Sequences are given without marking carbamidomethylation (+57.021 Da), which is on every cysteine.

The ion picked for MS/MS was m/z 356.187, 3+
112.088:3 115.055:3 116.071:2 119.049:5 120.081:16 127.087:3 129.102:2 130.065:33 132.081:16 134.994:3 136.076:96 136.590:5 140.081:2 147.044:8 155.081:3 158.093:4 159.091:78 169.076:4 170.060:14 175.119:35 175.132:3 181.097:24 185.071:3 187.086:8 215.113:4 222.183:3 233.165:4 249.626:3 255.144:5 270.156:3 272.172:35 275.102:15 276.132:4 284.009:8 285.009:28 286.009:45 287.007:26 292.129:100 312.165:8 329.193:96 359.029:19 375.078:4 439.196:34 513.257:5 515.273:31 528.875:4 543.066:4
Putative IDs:
  YQFLWGPR: 99%
Mods: none; Explained intensity: 67%; Bond coverage: 6 of 7; Order not shown by the fragments: Y1-Q2
Explained peaks:
- 175.119: y1
- 272.172: y2
- 136.590: y2²⁺
- 329.193: y3
- 515.273: y4
- 292.129: b2
- 439.196: b3
- 158.093: y1-NH3
- 255.144: y2-NH3
- 312.165: y3-NH3
- 249.626: y4-NH3²⁺
- 275.102: b2-NH3
- 127.087: GP-CO internal
- 155.081: GP internal
- 276.132: QF internal
- 112.088: imm. R-NH3
- 120.081: imm. F
- 136.076: imm. Y
- 159.091: imm. W

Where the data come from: Taxon: Homo sapiens. Protein cleavage by trypsin. Note that fragmentation was by HCD.